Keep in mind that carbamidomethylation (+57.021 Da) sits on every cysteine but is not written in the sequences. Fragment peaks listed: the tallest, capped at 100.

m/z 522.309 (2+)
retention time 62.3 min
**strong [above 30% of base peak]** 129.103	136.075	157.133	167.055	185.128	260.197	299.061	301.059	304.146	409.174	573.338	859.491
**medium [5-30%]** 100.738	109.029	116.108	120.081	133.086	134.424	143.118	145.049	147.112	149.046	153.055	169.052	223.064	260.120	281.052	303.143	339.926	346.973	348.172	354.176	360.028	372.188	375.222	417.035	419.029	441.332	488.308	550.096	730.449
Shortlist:
* ALEK[+114.0429]IDLK (near certain)
Modified residues: a diglycine remnant of ubiquitin on K4
Elemental formula: C46H82N12O15
Calculated mass: 1042.6023 Da
Explained intensity: 32%
Backbone bonds with an ion: 6 of 7
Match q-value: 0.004
Taxon: Homo sapiens
Order not shown by the fragments: A1-L2
Matched peaks: y1-H2O at 129.10, y1 at 147.11, a2 at 157.13, b2 at 185.13, y2 at 260.20, y3 at 375.22, y4 at 488.31, y5 at 730.45, y6 at 859.49

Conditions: Sample origin: Homo sapiens. The sample: strain: HCT116; material: cells; health: colon carcinoma; treatment: untreated; dose: 0 M; time: 0 min; extract: di-Gly peptide enrichment of TUBE-captured ubiquitylated proteins. The proteins had been digested by trypsin. Acquisition instrument: Q Exactive.